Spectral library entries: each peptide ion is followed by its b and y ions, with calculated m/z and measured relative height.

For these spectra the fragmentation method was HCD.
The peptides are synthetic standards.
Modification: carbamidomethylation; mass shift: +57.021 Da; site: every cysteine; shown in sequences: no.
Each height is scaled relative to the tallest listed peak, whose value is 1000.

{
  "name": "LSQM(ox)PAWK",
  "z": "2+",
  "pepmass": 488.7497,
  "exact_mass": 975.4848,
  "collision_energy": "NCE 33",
  "mz": [147.113,201.123,251.145,329.182,333.192,388.692,404.229,432.208,476.217,501.282,648.317,776.376,863.408],
  "intensity": [935,249,18,61,355,20,95,21,53,1000,277,115,499],
  "ion": ["y1","b2","y4^2+","b3","y2","y6^2+","y3","y7^2+","b4","y4","y5","y6","y7"]
}

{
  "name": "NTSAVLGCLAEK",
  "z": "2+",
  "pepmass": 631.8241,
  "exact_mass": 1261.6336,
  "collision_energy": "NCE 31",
  "mz": [147.113,216.098,276.155,303.130,347.193,374.167,460.277,524.279,620.307,677.329,790.413,889.481,960.518,1047.550,1116.535],
  "intensity": [933,558,156,19,160,171,142,57,138,706,1000,329,222,259,56],
  "ion": ["y1","b2","y2","b3","y3","b4","y4","y10^2+","y5","y6","y7","y8","y9","y10","b11"]
}

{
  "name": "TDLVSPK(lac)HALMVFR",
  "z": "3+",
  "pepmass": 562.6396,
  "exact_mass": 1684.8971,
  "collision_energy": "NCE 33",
  "mz": [175.119,217.082,322.187,330.166,429.234,585.826,629.342,736.417,873.476],
  "intensity": [655,164,67,81,1000,160,257,209,194],
  "ion": ["y1","b2","y2","b3","b4","y9^2+","y10^2+","y6","y7"]
}

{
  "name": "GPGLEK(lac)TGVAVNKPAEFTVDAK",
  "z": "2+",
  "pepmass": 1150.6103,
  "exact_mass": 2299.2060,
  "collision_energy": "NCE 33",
  "mz": [147.113,155.081,212.103,218.150,325.187,333.177,432.245,454.230,533.293,654.346,680.361,755.393,773.417,809.404,812.415,880.441,911.483,923.999,977.494,982.520,984.525,988.520,1042.039,1081.589,1105.589,1195.632,1219.632,1318.700,1323.727,1389.737,1488.806,1545.827,1646.875,1767.928,1846.991,1976.033],
  "intensity": [100,141,272,270,125,301,142,210,194,199,260,174,52,103,71,49,129,91,1000,139,58,71,93,138,265,92,374,250,70,543,93,383,361,30,117,42],
  "ion": ["y1","b2","b3","y2","b4","y3","y4","b5","y5","b6","y6","b7","y15^2+","y7","b8","y8","b9","y17^2+","y9","b10","b19^2+","y18^2+","b20^2+","b11","y10","b12","y11","y12","b13","y13","y14","y15","y16","b17","y17","y18"]
}

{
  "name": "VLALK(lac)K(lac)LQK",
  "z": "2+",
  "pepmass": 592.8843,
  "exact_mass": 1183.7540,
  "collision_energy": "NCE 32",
  "mz": [147.113,213.160,275.171,284.197,388.255,397.281,451.289,486.808,588.372,788.488,797.513,901.572,910.597,972.609,1085.693],
  "intensity": [783,762,52,347,131,31,64,56,241,578,31,330,12,1000,108],
  "ion": ["y1","b2","y2","b3","y3","b4","y6^2+","y7^2+","y4","y5","b6","y6","b7","y7","y8"]
}

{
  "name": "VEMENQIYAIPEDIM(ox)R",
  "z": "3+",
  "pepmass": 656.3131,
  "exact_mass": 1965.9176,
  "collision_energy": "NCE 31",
  "mz": [175.119,229.118,360.159,388.684,435.238,445.226,489.201,550.265,562.276,679.308,731.303,776.361,804.390,844.387,889.445,960.482,1007.450,1078.487,1123.545,1191.571,1236.629,1364.688],
  "intensity": [293,351,40,584,114,17,47,135,7,140,270,1000,32,257,68,83,63,45,61,33,8,3],
  "ion": ["y1","b2","b3","y6^2+","y3","y7^2+","b4","y4","y9^2+","y5","b6","y6","y13^2+","b7","y7","y8","b8","b9","y9","b10","y10","y11"]
}

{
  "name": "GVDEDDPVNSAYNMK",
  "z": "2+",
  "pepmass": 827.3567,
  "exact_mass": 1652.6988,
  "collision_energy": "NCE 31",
  "mz": [147.113,157.097,272.124,278.153,392.196,414.189,512.250,516.194,555.260,626.297,631.221,713.329,926.440,941.385,1023.493,1028.417,1138.520,1253.547,1376.560,1382.589,1497.616],
  "intensity": [698,1000,568,210,448,42,128,155,271,279,24,164,28,88,861,28,68,307,94,98,41],
  "ion": ["y1","b2","b3","y2","y3","y7^2+","y9^2+","b5","y4","y5","b6","y6","y8","b9","y9","b10","y10","y11","b13","y12","y13"]
}

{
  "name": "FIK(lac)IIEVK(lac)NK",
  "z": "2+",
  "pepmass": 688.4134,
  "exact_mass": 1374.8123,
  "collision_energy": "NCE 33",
  "mz": [147.113,261.156,261.160,461.272,461.276,558.337,558.339,560.340,574.360,614.879,689.383,802.467,816.487,915.551,915.555,1115.667,1115.671],
  "intensity": [55,290,290,1000,1000,53,53,324,86,18,338,857,18,664,664,530,530],
  "ion": ["y1","y2","b2","y3","b3","y8^2+","b8^2+","y4","b4","y9^2+","y5","y6","b6","y7","b7","y8","b8"]
}

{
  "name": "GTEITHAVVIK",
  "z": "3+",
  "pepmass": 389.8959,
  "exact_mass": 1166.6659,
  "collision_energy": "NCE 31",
  "mz": [147.113,159.076,180.136,229.670,260.197,288.119,333.719,355.677,359.265,384.242,440.784,454.745,458.334,502.251,505.306,511.287,529.371,555.830,666.430,767.477,809.415,880.561,908.484],
  "intensity": [918,629,15,2,336,89,378,5,160,1000,444,6,142,1,731,1,383,21,253,250,3,14,13],
  "ion": ["y1","b2","y3^2+","y4^2+","y2","b3","y6^2+","b7^2+","y3","y7^2+","y8^2+","b9^2+","y4","b5","y9^2+","b10^2+","y5","y10^2+","y6","y7","b8","y8","b9"]
}